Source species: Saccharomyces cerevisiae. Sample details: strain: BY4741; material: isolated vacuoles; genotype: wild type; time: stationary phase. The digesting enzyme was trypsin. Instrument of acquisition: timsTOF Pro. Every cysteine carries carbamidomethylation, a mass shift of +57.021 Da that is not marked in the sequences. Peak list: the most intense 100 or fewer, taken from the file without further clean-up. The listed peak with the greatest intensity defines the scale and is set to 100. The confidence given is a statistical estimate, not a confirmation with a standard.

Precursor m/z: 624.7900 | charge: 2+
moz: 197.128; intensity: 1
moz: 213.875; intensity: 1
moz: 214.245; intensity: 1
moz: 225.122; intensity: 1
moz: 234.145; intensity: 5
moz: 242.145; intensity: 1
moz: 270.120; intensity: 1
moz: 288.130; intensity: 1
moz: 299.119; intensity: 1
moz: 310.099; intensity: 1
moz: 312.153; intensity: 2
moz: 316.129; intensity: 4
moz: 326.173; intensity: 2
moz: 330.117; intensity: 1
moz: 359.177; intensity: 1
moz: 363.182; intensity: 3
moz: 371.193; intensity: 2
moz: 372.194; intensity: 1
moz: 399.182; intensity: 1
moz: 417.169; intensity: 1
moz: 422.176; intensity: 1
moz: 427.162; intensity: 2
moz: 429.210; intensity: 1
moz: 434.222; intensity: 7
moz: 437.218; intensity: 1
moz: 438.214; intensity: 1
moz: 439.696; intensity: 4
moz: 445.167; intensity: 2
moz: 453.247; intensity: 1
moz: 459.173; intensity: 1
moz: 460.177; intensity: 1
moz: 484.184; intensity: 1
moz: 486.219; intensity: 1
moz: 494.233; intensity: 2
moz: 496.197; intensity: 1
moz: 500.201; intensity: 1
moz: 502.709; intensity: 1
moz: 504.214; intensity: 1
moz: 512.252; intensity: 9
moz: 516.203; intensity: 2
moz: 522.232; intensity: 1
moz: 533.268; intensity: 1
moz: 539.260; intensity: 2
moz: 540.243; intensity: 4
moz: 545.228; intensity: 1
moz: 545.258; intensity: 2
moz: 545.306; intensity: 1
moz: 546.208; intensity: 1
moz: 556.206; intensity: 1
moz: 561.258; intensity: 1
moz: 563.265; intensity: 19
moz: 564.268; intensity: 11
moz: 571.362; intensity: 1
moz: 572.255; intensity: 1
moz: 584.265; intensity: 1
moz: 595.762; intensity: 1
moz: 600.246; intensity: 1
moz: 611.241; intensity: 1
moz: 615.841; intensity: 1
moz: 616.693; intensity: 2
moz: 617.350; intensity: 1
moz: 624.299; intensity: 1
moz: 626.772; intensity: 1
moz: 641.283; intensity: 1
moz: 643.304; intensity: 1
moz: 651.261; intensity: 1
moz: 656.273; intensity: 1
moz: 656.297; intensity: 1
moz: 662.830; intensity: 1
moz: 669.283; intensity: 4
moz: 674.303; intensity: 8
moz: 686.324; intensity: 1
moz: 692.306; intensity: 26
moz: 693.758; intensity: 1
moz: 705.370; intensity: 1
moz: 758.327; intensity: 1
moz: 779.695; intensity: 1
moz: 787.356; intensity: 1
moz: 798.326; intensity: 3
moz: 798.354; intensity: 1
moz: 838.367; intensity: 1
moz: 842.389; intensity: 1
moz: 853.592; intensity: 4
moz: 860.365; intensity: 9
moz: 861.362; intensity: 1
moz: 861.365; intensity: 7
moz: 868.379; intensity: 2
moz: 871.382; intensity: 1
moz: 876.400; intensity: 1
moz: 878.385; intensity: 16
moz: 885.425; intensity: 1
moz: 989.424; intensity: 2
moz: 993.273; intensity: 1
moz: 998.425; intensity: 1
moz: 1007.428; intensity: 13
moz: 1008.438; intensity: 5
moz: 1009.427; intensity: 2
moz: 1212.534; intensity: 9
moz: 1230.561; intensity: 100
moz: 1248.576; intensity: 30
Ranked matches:
1. QLEWEEAESK | 0.99
Calculated mass: 1247.5670 Da; Precursor error: -1.2 ppm; Intensity explained: 52%; Backbone bonds with an ion: 7 of 9; From protein: Restriction of telomere capping protein 5 (RTC5, Q12108); Protein's organism: Saccharomyces cerevisiae; Neutral mass: 1247.565 Da; Order not fixed by the main ion series: Q1-L2, S9-K10
Peak identities: y2 at 234.145, y3 at 363.182, y4 at 434.222, y5 at 563.265, y6 at 692.306, y7 at 878.385, y7^2+ at 439.696, y8 at 1007.428, y8^2+ at 504.214, b2 at 242.145, b3 at 371.193, b5 at 686.324, y5-18 at 545.258, y6-18 at 674.303, y7-18 at 860.365, y8-18 at 989.424, b2-17 at 225.122, b4-18 at 539.260, b4-17 at 540.243, b5-17 at 669.283, b6-17 at 798.326, b7-18 at 868.379, b8-17 at 998.425, p at 1248.576, EW internal at 316.129, EWE-18 internal at 427.162, LEW internal at 429.210, EWE internal at 445.167, EEAE internal at 459.173, WEEA internal at 516.203, y5 13C at 564.268, y7-18 13C at 861.362, y7-18 13C at 861.365, y8 13C at 1008.438